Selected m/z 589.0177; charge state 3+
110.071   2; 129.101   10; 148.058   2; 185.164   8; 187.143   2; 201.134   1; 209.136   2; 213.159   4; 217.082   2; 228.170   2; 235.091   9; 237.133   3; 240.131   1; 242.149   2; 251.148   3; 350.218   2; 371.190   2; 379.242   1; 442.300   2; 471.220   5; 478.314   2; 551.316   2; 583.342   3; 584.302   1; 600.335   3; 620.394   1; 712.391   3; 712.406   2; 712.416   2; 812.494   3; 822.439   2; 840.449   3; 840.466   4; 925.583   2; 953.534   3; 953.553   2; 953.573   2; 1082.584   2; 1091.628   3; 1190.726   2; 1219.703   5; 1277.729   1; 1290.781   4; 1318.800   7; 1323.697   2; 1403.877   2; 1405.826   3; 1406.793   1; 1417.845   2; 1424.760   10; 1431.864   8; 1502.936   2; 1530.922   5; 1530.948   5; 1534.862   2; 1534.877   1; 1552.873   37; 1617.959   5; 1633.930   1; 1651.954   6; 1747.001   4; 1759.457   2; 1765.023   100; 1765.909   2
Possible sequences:
- LVKGGQDVKKKVHLSE - confident
Elemental formula: C78H137N23O23 | Precursor mass error: +3.1 ppm | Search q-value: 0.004 | Source protein: DNA primase small subunit (PRIM1, P49642) | Protein positions: 191-206 | Protein's organism: Homo sapiens | Neutral mass: 1764.031 Da | Residues whose order the peaks leave open: G4-Q6, D7-K9, V12-H13
Explained peaks: immonium H = 110.071 | y1 = 148.058 | a2 = 185.164 | b2 = 213.159 | y2-18 = 217.082 | y2 = 235.091 | internal VHL = 350.218 | internal KVHL = 478.314 | y15^3 = 551.316 | b6 = 583.342 | y5 = 584.302 | y6 = 712.406 | y7 = 840.466 | b9 = 925.583 | y13-18 = 1406.793 | b13 = 1417.845 | y13 = 1424.760 | a14 = 1502.936 | b14 = 1530.948 | y14-18 = 1534.877 | y14 = 1552.873 | b15 = 1617.959 | y15-18 = 1633.930 | y15 = 1651.954 | prec = 1765.023

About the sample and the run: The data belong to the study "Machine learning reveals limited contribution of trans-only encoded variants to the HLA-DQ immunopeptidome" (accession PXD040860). The sample was taken from Homo sapiens. Sample details: run type: fraction series; strain: IHW09061; material: HLA-homozygous B lymphoblastoid cells; medium: RPMI with 15% fetal bovine serum and sodium pyruvate; extract: HLA-DQ-bound peptides (SPVL3 antibody affinity eluate); fraction: RP-HPLC fraction 21. Sample preparation did not include digestion with a protease. Source instrument: TripleTOF 5600.